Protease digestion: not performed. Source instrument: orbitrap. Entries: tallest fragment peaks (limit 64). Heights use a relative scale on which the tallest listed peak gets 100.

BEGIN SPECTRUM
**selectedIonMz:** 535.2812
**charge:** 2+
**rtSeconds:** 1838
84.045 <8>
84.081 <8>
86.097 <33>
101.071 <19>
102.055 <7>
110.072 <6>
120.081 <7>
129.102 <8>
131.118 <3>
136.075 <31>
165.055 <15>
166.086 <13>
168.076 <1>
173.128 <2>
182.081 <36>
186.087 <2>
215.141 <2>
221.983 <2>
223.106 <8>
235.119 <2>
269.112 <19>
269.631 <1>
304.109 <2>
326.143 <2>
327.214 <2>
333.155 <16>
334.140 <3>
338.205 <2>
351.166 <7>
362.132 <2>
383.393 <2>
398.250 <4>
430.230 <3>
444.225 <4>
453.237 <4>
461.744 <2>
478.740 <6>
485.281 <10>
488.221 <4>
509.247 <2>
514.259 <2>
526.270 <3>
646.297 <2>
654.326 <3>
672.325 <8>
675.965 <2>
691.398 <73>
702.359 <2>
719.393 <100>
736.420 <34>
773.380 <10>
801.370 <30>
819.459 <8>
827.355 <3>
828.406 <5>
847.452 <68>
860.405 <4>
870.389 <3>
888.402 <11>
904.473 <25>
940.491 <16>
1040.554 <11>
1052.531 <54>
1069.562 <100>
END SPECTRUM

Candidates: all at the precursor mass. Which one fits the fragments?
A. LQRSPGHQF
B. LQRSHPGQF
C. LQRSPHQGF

Result: C, LQRSPHQGF. Number of matched b and y ions: 7 for A, 8 for B and 11 for C.

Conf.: 0.99
Ions assigned: [(719.393, "b6"), (691.398, "a6"), (847.452, "b7"), (86.097, "immonium L/I"), (904.473, "b8"), (101.071, "immonium Q"), (333.155, "y3-H2O"), (166.086, "y1"), (485.281, "b4"), (84.045, "immonium Q-NH3"), (819.459, "a7"), (223.106, "y2"), (120.081, "immonium F"), (351.166, "y3"), (110.072, "immonium H"), (478.740, "y8^2"), (828.406, "y7"), (444.225, "b8-NH3^2"), (488.221, "y4"), (398.250, "b3"), (334.140, "y3-NH3"), (526.270, "precursor-H2O^2"), (702.359, "b6-NH3")]
Apparently also in the isolation window: IERDGTESY [z=2] - y1 182.081, y2 269.112, b4 514.259, b6 672.325, b7 801.370, y7 827.355, b8 888.402